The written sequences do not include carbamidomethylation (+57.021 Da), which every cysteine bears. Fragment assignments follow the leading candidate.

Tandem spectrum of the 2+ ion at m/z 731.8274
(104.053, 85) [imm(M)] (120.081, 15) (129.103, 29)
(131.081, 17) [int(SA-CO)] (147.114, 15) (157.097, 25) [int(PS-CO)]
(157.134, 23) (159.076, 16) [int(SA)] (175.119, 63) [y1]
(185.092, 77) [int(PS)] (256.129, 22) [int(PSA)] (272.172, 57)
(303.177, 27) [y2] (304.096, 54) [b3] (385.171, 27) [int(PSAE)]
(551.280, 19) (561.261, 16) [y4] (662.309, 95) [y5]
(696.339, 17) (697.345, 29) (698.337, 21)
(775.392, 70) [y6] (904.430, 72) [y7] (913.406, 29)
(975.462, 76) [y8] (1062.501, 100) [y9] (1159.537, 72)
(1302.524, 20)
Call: MGDPSAEITEEQR (firm, 99%)
Mods: none; Mass error: -0.2 ppm; Bond coverage: 9 of 12; Stretches of unproven order: M1-D3

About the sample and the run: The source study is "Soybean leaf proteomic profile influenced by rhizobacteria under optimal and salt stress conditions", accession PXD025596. The biological material was derived from Glycine max. The sample: material: leaf; setting: growth chamber, vermiculite; time: 28 days after planting. For digestion, trypsin was used. Mass spectrometer: Q Exactive HF.